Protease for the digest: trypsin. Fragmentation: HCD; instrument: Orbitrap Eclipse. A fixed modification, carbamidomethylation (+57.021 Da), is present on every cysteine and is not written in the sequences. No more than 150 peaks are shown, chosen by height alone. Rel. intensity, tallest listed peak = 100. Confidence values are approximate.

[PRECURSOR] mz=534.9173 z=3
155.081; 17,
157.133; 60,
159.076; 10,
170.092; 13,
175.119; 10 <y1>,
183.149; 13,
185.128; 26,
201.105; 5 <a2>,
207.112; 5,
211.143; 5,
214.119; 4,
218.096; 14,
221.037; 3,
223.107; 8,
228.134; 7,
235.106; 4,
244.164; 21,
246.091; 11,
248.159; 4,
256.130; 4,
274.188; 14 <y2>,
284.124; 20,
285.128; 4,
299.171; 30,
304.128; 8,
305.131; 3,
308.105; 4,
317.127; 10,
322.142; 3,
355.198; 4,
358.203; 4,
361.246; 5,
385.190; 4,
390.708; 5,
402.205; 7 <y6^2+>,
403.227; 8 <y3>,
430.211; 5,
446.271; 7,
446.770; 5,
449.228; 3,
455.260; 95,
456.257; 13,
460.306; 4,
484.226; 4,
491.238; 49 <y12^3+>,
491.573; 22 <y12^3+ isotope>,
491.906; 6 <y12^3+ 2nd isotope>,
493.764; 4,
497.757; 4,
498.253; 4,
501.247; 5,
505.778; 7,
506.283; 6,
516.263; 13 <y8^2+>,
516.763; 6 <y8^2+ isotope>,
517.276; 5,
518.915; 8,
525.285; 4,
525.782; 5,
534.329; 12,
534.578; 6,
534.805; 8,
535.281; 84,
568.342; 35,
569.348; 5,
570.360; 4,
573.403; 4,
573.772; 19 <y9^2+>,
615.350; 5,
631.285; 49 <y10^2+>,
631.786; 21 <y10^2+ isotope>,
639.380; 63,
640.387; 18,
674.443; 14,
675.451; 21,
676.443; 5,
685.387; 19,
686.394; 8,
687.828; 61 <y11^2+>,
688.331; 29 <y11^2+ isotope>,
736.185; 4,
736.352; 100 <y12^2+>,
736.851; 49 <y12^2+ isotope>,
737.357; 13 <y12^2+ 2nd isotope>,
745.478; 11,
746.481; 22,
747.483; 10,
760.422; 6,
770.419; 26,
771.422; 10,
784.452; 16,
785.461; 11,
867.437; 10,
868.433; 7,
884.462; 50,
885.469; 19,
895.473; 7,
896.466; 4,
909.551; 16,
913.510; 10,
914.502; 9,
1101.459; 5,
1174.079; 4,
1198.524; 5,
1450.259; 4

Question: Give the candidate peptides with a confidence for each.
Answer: MPLDDLDREDEVR [99%]
Probably mixed in: ALNMAIPGGPK, 2+, precursor 534.79. Ions: 185.128 [b2], 244.164 [y2], 299.171 [b3], 430.211 [b4], 455.260 [y5], 501.247 [b5], 568.342 [y6], 639.380 [y7], 770.419 [y8], 884.462 [y9]